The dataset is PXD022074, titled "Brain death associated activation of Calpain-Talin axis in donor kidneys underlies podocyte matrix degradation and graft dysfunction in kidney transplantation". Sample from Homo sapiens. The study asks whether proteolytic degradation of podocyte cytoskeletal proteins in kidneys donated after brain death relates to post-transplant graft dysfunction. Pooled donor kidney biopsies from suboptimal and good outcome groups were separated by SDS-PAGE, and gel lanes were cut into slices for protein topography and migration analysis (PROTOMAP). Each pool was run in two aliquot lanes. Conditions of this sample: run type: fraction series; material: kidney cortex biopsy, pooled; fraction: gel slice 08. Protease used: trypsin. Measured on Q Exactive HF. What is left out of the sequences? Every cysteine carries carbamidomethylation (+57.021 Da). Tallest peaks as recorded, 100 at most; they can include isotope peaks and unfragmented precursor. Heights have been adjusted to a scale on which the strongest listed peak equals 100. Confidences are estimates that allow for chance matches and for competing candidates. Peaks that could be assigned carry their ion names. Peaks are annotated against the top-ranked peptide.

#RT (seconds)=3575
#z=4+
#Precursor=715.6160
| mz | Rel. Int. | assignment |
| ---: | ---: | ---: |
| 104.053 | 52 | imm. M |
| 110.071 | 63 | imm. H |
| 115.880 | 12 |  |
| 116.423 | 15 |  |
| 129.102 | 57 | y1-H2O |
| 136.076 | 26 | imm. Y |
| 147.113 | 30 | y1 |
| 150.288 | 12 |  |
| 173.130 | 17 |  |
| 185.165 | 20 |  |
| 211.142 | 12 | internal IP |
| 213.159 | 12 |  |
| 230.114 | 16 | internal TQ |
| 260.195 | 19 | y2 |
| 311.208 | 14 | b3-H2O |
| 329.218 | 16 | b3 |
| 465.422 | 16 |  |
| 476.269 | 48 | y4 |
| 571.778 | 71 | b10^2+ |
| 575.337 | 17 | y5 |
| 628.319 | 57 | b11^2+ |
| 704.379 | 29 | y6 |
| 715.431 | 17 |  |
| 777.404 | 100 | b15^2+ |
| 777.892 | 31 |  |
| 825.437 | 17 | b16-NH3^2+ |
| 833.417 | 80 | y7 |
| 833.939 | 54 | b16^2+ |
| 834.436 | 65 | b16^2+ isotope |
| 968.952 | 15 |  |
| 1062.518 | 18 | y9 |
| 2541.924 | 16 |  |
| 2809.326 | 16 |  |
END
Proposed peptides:
  KSIPDTYAEHLIAGGLMTQEEVSEIK (confidence 90%)
Calculated mass: 2858.4372 Da; Mass error: -0.8 ppm; Source protein: 2-oxoadipate dehydrogenase complex component E1 (DHTKD1, Q96HY7); Position in protein: 456-481; Taxon: Homo sapiens; Residues the ladder does not order: K1-I3, P4-H10, I12-G15, T18-Q19, S23-E24